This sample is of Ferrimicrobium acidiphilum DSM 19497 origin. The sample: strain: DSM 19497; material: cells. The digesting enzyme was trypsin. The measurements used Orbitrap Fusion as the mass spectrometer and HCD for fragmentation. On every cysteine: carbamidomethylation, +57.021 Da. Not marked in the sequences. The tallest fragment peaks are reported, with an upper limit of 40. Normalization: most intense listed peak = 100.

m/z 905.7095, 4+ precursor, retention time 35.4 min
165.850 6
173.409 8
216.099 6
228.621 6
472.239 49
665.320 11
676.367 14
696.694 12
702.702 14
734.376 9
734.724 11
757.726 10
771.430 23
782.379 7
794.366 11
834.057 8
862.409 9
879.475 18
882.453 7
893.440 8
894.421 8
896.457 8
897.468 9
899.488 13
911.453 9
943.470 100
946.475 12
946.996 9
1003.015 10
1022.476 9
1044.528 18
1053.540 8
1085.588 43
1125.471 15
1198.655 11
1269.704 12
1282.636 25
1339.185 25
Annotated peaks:
| m/z | ion |
|---|---|
| 943.470 | y8 |
| 472.239 | y8 2+ |
| 665.320 | b6 |
| 794.366 | b7 |
| 893.440 | b8 |
| 1022.476 | b9 |
| 946.475 | b18 2+ |
| 1003.015 | b19 2+ |
| 1053.540 | b20 2+ |
| 702.702 | b20 3+ |
| 1282.636 | b24 2+ |
| 1339.185 | b25 2+ |
| 879.475 | y8-CH4SO |
| 1044.528 | b20-H2O 2+ |
| 216.099 | int. TN |
Proposed peptide: HADELVEVETTNTGKPVALTLSEEIPPM(+15.99)ADQIR, highly likely
PTMs: oxidation on M28
Formula: C155H255N41O56S
Monoisotopic mass: 3618.8087 Da
Bond coverage: 9 of 32
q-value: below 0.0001
From protein: Gamma-aminobutyraldehyde dehydrogenase (prr, A0A0D8FY51)
Location: 80-112
Taxon: Ferrimicrobium acidiphilum
Neutral mass: 3618.809 Da